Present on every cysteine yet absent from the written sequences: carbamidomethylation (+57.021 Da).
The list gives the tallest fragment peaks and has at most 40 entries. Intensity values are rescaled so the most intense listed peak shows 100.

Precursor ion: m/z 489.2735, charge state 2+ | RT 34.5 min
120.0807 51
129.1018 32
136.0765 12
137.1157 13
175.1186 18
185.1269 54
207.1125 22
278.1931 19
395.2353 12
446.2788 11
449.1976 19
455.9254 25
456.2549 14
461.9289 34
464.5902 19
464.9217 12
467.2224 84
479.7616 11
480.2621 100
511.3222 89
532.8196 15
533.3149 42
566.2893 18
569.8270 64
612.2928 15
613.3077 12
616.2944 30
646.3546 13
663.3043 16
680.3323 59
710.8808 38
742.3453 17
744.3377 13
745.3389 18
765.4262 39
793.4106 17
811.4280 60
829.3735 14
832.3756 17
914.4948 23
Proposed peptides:
1. R(+10)GGADVNIR(+10) [99%]
Modified residues: a heavy SILAC label on R1 and a heavy SILAC label on R9 | Elemental formula: C26[13C]12H68N8[15N]8O13 | Error: +0.7 ppm | Cleavages seen: 5 of 8 | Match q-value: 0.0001 | Protein match: U1 small nuclear ribonucleoprotein 70 kDa (SNRNP70, P08621) | Protein positions: 201-209 | Protein's organism: Homo sapiens | Measured neutral mass: 976.532 Da | Order taken from the database: G2-D5
Identified fragments: 185.1269 is y1; 207.1125 is b2-NH3; 467.2224 is b5; 480.2621 is prec-H2O^2; 511.3222 is y4; 566.2893 is b6; 663.3043 is b7-NH3; 680.3323 is b7; 765.4262 is a8; 793.4106 is b8; 811.4280 is y8

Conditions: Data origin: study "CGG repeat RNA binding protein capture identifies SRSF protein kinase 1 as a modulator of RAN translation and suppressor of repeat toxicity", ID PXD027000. The sample comes from Homo sapiens. The sample: strain: HEK293T; material: cells; extract: FLAG pull-down of PP7-tagged RNA. The protease here was trypsin. Mass spectrometer Orbitrap Fusion, fragmentation HCD.